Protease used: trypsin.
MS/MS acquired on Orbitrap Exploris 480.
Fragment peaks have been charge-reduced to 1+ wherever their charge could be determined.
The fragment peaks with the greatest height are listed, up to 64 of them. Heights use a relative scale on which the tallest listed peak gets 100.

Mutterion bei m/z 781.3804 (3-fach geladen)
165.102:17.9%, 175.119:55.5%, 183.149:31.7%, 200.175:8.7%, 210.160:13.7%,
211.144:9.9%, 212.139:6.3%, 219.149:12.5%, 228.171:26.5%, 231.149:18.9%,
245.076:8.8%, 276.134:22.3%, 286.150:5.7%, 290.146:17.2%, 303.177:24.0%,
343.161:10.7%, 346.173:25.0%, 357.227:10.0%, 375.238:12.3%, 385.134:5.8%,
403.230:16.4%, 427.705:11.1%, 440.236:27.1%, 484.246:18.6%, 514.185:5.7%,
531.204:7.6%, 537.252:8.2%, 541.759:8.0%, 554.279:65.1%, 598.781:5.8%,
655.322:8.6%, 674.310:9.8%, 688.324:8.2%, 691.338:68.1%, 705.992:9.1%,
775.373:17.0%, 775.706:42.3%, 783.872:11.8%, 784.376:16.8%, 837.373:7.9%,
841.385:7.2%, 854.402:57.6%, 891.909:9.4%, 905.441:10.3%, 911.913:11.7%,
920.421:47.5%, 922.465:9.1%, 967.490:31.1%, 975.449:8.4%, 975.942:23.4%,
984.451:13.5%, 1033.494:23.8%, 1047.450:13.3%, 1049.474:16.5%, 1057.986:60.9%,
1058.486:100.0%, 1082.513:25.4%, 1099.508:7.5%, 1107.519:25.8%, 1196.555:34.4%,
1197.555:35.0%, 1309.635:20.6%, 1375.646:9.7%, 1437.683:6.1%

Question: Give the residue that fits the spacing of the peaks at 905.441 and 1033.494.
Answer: The match is glutamine (Q): gap 128.053, residue mass 128.059.

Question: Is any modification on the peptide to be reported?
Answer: None to report.

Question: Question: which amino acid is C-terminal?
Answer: Arginine, i.e. R.

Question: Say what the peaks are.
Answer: y1 at 175.119 | a2 at 200.175 | b2-H2O at 210.160 | b2-NH3 at 211.144 | b2 at 228.171 | int(DE) at 245.076 | int(FQ) at 276.134 | y2-NH3 at 286.150 | y2 at 303.177 | int(LND) at 343.161 | y5^2 at 346.173 | b3-H2O at 357.227 | b3 at 375.238 | y6^2 at 427.705 | y3 at 440.236 | y7^2 at 484.246 | y4-NH3 at 537.252 | y8^2 at 541.759 | y4 at 554.279 | y9^2 at 598.781 | y10^2 at 655.322 | y5-NH3 at 674.310 | b12^2 at 688.324 | y5 at 691.338 | precursor-H2O^3 at 775.373 | precursor-NH3^3 at 775.706 | y12^2 at 783.872 | y12^2 iso1 at 784.376 | y6-NH3 at 837.373 | y13^2 at 841.385 | y6 at 854.402 | y14^2 at 891.909 | b8 at 905.441 | y15-NH3^2 at 911.913 | y15^2 at 920.421 | y7 at 967.490 | y16-H2O^2 at 975.449 | y16-NH3^2 at 975.942 | y16^2 at 984.451 | b9 at 1033.494 | y17-NH3^2 at 1049.474 | y17^2 at 1057.986 | y17^2 iso1 at 1058.486 | y8 at 1082.513 | y18^2 at 1107.519 | y9 at 1196.555 | y9 iso1 at 1197.555 | y10 at 1309.635 | b12 at 1375.646

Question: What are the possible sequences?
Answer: KVFQGTDEQLNDLYHNHQR (confidence 99%)

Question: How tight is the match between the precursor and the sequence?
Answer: Against the calculated m/z of 781.3806, the error is -0.2 ppm.

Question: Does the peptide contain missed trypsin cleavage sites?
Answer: Count: 1. Location: after K1.

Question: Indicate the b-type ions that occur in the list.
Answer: b2, b3, b8, b9 and b12.